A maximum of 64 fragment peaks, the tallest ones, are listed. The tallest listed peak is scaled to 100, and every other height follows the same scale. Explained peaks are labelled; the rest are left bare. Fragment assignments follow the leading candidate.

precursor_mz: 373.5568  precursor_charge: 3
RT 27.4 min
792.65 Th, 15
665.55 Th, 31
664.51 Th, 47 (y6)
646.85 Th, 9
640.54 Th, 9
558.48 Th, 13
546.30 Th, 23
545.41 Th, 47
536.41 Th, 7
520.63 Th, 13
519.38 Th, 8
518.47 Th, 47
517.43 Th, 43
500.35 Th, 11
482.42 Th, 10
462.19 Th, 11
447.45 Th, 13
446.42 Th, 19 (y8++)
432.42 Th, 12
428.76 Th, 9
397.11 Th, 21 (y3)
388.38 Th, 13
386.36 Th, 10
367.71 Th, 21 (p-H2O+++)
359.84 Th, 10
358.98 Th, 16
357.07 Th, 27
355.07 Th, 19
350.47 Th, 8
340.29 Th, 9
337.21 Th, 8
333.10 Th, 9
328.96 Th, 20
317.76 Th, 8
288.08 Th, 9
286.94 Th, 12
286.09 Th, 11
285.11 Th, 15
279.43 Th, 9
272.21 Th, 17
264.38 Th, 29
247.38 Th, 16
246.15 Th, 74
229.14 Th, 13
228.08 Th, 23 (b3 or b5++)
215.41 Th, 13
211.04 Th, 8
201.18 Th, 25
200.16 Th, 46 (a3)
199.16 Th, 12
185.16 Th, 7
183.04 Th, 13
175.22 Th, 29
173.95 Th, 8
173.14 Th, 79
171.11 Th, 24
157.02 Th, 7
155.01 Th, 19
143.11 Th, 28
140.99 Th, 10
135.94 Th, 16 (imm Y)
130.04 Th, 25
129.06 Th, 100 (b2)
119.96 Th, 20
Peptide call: GAVVKPGLSYK
Confidence in the match: 90%
Other possibilities: none
Formula: C52H87N13O14 | Error: -0.9 ppm | Explained intensity: 22% | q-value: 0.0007 | Order not fixed by the main ion series: G1-A2, V4-K5, P6-L8, S9-K11

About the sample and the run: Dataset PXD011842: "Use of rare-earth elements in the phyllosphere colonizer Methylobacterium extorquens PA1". The biological source of the sample is Methylorubrum extorquens PA1. Experimental condition: strain: PA1; material: bacterial cells. Proteolysis: trypsin. Instrument and fragmentation method: Orbitrap Fusion, HCD. Low-resolution MS/MS; allow 0.5 m/z on fragment masses.